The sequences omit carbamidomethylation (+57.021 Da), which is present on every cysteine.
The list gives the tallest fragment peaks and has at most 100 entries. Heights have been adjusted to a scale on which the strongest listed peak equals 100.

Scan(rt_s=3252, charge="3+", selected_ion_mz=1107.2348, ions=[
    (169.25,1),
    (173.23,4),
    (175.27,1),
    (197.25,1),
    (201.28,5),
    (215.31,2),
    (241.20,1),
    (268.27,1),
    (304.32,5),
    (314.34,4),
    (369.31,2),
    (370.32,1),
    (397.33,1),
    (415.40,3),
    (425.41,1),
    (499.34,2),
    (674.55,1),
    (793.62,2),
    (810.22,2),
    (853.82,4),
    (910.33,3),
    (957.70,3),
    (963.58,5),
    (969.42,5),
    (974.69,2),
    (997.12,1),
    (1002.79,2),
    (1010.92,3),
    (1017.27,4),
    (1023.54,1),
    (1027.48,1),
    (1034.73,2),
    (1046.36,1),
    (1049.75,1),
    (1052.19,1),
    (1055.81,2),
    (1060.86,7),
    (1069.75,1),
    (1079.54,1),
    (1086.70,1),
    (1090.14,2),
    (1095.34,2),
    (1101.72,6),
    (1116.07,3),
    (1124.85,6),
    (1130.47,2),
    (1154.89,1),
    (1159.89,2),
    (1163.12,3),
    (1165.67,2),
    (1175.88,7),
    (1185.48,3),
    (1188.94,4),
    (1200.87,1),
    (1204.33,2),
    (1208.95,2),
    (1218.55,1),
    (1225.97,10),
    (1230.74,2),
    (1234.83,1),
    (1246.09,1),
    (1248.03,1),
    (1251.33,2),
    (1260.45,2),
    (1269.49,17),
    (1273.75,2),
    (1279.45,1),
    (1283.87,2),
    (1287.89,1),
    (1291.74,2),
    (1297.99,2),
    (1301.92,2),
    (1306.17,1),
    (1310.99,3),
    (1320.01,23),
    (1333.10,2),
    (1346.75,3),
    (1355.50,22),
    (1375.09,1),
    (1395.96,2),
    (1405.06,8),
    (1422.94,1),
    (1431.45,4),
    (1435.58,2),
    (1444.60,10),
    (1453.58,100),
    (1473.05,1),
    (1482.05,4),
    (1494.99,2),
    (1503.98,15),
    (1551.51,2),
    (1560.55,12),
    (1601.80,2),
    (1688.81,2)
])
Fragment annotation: y2 = 304.32 | y11 = 1291.74 | y14^2 = 810.22 | y15^2 = 853.82 | y16^2 = 910.33 | y18^2 = 1017.27 | y19^2 = 1060.86 | y20^2 = 1124.85 | y22^2 = 1225.97 | y23^2 = 1269.49 | y24^2 = 1320.01 | y25^2 = 1355.50 | y26^2 = 1405.06 | y27^2 = 1453.58 | y27^3 = 969.42 | y28^2 = 1503.98 | y29^2 = 1560.55 | b2 = 201.28 | b3 = 314.34 | b4 = 415.40 | y27-18^2 = 1444.60 | y28-18^2 = 1494.99 | y29-18^2 = 1551.51 | a2 = 173.23
Proposed peptides:
1) TVLTPVATSTTQSTLLSPTESTEQIASRDER (99%)
Mods: none
Molecular formula: C138H235N39O55
Bonds covered: 16 of 30
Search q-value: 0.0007
Residues whose order the peaks leave open: T1-V2, T14-L15, P18-E20, S21-D29, E30-R31

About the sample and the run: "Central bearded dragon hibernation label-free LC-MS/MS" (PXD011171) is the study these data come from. The analysed material came from Pogona vitticeps. The enzyme used for digestion was trypsin. Recorded on Orbitrap Fusion Lumos. MS2 resolution: low (0.5 m/z tolerance).